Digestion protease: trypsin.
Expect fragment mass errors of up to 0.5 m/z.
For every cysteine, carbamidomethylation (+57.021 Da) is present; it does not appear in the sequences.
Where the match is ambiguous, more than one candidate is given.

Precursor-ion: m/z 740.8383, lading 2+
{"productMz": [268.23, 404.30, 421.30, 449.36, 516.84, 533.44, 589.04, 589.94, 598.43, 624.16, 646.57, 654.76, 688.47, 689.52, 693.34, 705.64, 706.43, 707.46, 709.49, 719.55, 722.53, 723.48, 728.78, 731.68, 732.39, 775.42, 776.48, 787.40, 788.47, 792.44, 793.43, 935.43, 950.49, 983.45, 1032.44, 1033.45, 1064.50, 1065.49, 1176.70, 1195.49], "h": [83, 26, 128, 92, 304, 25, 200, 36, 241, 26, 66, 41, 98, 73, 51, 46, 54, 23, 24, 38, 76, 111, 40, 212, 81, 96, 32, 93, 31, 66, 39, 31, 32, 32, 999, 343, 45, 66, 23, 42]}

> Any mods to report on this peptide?
No.

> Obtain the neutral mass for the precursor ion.
It is 1479.662 Da, since (m/z − 1.00728) × 2 gives that value.

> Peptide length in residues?
13 residues long.

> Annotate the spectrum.
ion	m/z
y7	775.42
y8 +C	935.43
y9 +P	1032.44
y9²⁺	516.84
y10 +Y	1195.49
y10²⁺	598.43
y11²⁺ +L	654.76
y12²⁺ +T	705.64
b4	449.36
b6 +PC	706.43
b3-H2O	268.23
b6-H2O	688.47
a4	421.30
precursor-H2O²⁺	731.68
b6 13C	707.46
y7 13C	776.48
y9 13C	1033.45

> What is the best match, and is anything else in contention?
ATLYPCPESASER (99%)

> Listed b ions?
b4 and b6.

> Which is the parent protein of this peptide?
V-type proton ATPase subunit a (CGI_10020638, K1QKL8), residues 254 to 266; the same sequence is also encoded elsewhere (other genes: 3).

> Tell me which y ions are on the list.
y7, y8, y9, y10, y11 and y12.